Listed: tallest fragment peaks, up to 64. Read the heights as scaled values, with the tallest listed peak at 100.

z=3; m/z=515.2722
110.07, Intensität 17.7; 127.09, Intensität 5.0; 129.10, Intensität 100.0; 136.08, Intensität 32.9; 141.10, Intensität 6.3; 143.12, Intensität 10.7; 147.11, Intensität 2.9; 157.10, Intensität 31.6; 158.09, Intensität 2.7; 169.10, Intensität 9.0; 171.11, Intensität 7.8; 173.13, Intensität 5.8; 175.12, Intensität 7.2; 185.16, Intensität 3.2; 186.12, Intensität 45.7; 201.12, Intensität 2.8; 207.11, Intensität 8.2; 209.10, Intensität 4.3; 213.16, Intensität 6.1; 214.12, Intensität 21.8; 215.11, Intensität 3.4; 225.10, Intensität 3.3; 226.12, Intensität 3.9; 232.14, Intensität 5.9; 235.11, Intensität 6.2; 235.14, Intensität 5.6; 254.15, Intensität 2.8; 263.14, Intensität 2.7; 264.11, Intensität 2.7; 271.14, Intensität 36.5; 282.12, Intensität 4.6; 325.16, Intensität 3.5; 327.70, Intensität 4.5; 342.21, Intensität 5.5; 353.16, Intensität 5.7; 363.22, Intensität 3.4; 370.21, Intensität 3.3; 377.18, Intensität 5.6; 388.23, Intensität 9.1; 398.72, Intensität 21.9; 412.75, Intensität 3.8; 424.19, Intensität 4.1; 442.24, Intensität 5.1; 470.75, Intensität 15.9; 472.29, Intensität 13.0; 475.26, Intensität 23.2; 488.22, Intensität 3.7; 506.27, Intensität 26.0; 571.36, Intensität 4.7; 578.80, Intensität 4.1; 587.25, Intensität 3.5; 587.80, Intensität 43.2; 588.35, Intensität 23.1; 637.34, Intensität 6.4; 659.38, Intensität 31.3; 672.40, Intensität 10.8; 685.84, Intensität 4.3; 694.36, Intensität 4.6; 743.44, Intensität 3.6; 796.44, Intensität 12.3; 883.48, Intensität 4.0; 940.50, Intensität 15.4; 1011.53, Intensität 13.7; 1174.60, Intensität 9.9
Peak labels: y1 (175.12); y2 (232.14); y4 (388.23); y5 (475.26); y6 (588.35); y7 (659.38); y8 (796.44); y8++ (398.72); y9 (883.48); y9++ (442.24); y10 (940.50); y10++ (470.75); y11 (1011.53); y11++ (506.27); y12 (1174.60); y12++ (587.80); y13++ (637.34); y14++ (694.36); b2 (157.10); b3 (271.14); b4 (370.21); y1-NH3 (158.09); y2-NH3 (215.11); y14-NH3++ (685.84); a2 (129.10); a4 (342.21); int(LS-CO) (173.13); int(VN-CO) (186.12); int(LS) (201.12); int(YA-CO) (207.11); int(HA) (209.10); int(VN) (214.12); int(SH) (225.10); int(YA) (235.11); int(VY-CO) (235.14); int(VY) (263.14); int(GSH-H2O) (264.11); int(GSH) (282.12); int(AGSH) (353.16); int(NVY) (377.18); imm(H) (110.07); imm(Y) (136.08)
Possible identities:
- GVNVYAGSHALSGVGR | 99%
Formula: C66H106N22O21; Calculated mass: 1542.7903 Da; Precursor mass error: +2.9 ppm; Share of listed intensity explained: 84%; Bond coverage: 13 of 15; Residues the ladder does not order: G1-V2, G13-V14

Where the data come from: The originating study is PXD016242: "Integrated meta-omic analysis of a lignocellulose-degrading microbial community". Experimental condition: organism: SEM1b microbial consortium (Ruminiclostridium thermocellum, Coprothermobacter proteolyticus, Methanothermobacter thermautotrophicus and others); material: cells from culture; medium: spruce cellulose medium; time: 13 h. Digestion of the proteins employed trypsin. Tandem mass spectra were obtained on Q Exactive by means of HCD fragmentation.